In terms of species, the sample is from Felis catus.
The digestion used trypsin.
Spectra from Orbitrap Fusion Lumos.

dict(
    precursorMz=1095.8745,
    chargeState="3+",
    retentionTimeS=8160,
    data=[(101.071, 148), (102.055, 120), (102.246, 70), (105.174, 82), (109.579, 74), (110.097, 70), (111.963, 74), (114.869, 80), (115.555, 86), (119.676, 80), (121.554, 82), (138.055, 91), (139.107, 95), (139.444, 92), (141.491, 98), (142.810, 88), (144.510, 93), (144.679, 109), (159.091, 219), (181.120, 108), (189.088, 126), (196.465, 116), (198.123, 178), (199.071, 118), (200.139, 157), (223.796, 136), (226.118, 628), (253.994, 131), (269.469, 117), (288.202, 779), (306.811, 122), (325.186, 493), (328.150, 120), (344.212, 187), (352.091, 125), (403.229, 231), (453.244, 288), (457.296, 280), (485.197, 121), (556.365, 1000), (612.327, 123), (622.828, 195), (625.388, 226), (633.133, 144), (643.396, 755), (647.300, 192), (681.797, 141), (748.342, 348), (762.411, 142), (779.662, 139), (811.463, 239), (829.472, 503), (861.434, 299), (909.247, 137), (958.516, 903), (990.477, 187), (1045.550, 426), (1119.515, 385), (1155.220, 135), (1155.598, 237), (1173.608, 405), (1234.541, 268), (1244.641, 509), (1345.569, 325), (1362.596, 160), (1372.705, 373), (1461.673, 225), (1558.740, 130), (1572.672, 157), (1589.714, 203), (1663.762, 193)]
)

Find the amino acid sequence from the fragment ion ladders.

With a charge of 3+, the precursor at m/z 1095.8745 amounts to 3284.602 Da as a neutral molecule.

y series, reading in from the C-terminus, initial value water plus a proton (19.018):
y2 288.202: +269.184 = perhaps L/I + R (order unknown)
y3 403.229: +115.027 = D
y5 647.300: +244.071 = perhaps D + E, or M(+15.99) + P (order unknown)
y6 748.342: +101.042 = T
y7 861.434: +113.092 = L/I
y8 990.477: +129.043 = E
y9 1119.515: +129.038 = E
y10 1234.541: +115.026 = D
y11 1362.596: +128.055 = Q
y12 1461.673: +99.077 = V
y13 1589.714: +128.041 = Q
What is left from the last y ion to MH+: 1695.89 = residues left unassigned

Take a proton (1.007) as the start and read the b series from the N-terminus:
b1 344.212: +343.205 = N with the terminal +229.16
b2 457.296: +113.084 = L/I
b3 556.365: +99.069 = V
b4 643.396: +87.031 = S
b5 829.472: +186.076 = W
b6 958.516: +129.044 = E
b7 1045.550: +87.034 = S
b8 1173.608: +128.058 = Q
b9 1244.641: +71.033 = A
b10 1372.705: +128.064 = Q

b 1372.705 plus y 1589.714 differs from the neutral mass plus two protons by 324.20 = residues left unassigned

Partial sequence: [+229.1629]-NLVSWESQAQ<gap 324.20>QVQDEELT<gap 244.071>D<gap 269.184>. Mass does not tell L from I, so L stands for either.

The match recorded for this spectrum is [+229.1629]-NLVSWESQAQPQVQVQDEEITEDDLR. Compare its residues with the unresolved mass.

324.20 Da is PQV, whose residues add up to 324.180.
244.071 Da is ED, whose residues add up to 244.070.
269.184 Da is LR, whose residues add up to 269.185.
The whole peptide comes to 3284.600 Da, against 3284.602 measured.

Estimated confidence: 99%
Labelled peaks:
101.071	imm(Q)
102.055	imm(E)
159.091	imm(W)
198.123	int QP-CO
226.118	int QP
288.202	y(2)+
325.186	int PQV
344.212	b(1)+
403.229	y(3)+
453.244	int QPQV
457.296	b(2)+
556.365	b(3)+
625.388	b(4)-H2O+
643.396	b(4)+
647.300	y(5)+
681.797	y(11)++
748.342	y(6)+
811.463	b(5)-H2O+
829.472	b(5)+
861.434	y(7)+
958.516	b(6)+
990.477	y(8)+
1045.550	b(7)+
1119.515	y(9)+
1155.598	b(8)-H2O+
1173.608	b(8)+
1234.541	y(10)+
1244.641	b(9)+
1345.569	y(11)-NH3+
1362.596	y(11)+
1372.705	b(10)+
1461.673	y(12)+
1589.714	y(13)+